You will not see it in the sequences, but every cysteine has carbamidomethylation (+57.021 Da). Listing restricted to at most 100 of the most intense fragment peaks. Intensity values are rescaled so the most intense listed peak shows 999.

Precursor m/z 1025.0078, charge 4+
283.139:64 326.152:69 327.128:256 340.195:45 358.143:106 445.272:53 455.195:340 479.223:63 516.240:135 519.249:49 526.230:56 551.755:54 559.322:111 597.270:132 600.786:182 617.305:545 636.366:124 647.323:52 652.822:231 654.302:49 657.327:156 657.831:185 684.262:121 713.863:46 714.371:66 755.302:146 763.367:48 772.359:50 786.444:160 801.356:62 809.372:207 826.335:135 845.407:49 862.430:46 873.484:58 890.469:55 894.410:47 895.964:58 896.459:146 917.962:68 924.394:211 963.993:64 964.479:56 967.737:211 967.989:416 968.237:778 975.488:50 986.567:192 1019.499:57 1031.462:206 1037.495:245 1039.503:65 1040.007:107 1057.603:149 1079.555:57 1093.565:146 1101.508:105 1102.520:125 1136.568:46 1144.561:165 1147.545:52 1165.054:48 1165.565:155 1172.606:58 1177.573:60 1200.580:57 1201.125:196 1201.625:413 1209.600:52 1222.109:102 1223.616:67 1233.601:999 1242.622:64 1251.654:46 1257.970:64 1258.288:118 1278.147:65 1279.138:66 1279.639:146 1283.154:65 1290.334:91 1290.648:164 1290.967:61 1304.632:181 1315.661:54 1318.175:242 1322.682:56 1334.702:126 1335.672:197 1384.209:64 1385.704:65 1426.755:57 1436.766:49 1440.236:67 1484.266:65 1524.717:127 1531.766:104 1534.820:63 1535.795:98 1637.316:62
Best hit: NDPPMEAAGFTAQVIILNHPGQISAGYAPVLDCHTAHIA (0.90)
Calculated monoisotopic mass: 4095.9935 Da
Mass error: +2.1 ppm
Backbone bonds with an ion: 19 of 38
Protein: Elongation factor 1-alpha 1 (EEF1A1, P68104)
Protein's organism: Homo sapiens
Neutral mass: 4096.002 Da
Order not shown by the fragments: N1-D2, P4-E6, G9-Q13, N18-H19, P20-A25, C33-A36, H37-A39
Fragment assignments: 1233.601 -> y11, 968.237 -> y37^4+ 2nd isotope, 617.305 -> y11^2+, 967.989 -> y37^4+ isotope, 455.195 -> internal PPME, 327.128 -> b3, 1037.495 -> y9, 652.822 -> y12^2+, 967.737 -> y37^4+, 924.394 -> y8, 809.372 -> y7, 1304.632 -> y12, 755.302 -> b7, 826.335 -> b8, 597.270 -> internal PPMEAA, 1524.717 -> y14, 1334.702 -> y25^2+, 684.262 -> b6, 1040.007 -> y20^2+ isotope, 358.143 -> internal PME, 326.152 -> internal PPM, 1278.147 -> y24^2+, 1039.503 -> y20^2+, 283.139 -> internal PGQ, 1384.209 -> y26^2+, 1242.622 -> b24-H2O^2+, 526.230 -> internal PPMEA, 1315.661 -> b26^2+, 519.249 -> y9^2+, 1165.054 -> y22^2+, 1136.568 -> y10, 340.195 -> y3

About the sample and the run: The material is from Homo sapiens. Recorded for this sample: strain: LoVo. Fragmentation was done with HCD.